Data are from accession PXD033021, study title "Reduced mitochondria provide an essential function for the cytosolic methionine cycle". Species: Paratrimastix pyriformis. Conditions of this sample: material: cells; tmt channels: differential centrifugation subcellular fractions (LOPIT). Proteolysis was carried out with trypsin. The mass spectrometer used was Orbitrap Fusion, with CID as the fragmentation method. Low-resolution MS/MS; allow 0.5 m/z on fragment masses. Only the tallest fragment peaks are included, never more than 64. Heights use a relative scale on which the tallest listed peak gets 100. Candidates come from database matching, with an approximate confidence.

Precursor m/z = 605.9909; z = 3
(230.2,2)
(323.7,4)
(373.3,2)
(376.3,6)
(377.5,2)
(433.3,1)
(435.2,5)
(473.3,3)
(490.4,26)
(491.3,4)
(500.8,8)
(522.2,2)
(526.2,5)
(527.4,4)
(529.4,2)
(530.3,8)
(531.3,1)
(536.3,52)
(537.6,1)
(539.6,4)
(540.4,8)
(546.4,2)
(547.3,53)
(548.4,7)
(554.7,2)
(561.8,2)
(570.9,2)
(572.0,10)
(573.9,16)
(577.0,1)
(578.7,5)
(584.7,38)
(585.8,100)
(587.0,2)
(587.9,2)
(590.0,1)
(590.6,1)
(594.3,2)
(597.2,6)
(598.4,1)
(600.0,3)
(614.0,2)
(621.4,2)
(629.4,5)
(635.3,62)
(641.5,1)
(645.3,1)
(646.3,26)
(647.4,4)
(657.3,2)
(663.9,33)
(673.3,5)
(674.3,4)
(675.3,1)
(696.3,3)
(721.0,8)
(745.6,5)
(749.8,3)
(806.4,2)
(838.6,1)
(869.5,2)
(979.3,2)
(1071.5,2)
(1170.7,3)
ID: [+229.1629]-HC[+57.0215]NLDMAVVGNK[+229.1629]
ID confidence: 0.99
PTMs: a TMT 6/10/11-plex tag on the N-terminus, carbamidomethylation on C2 and a TMT 6/10/11-plex tag on K12
Chemical formula: C71[13C]8H132N20[15N]2O22S2
Theoretical neutral mass: 1814.9537 Da
Matched intensity: 73%
Bond coverage: 7 of 11
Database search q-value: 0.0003
Protein: 60S ribosomal protein L9 (PAPYR_7380, A0ABQ8UD58)
Protein positions: 40-51
Organism: Paratrimastix pyriformis
Stretches of unproven order: H1-D5
Peak annotations: 376.3 y1 +K[+229.1629], 490.4 y2 +N, 547.3 y3 +G, 646.3 y4 +V, 323.7 y4^2, 745.6 y5 +V, 435.2 b5^2, 500.8 b6^2 +M, 1071.5 b7 +A, 536.3 b7^2, 1170.7 b8 +V, 585.8 b8^2, 635.3 b9^2 +V, 663.9 b10^2 +G, 721.0 b11^2 +N, 473.3 y2-17, 530.3 y3-17, 629.4 y4-17, 377.5 y1 13C, 491.3 y2 13C, 531.3 y3-17 13C, 548.4 y3 13C, 647.4 y4 13C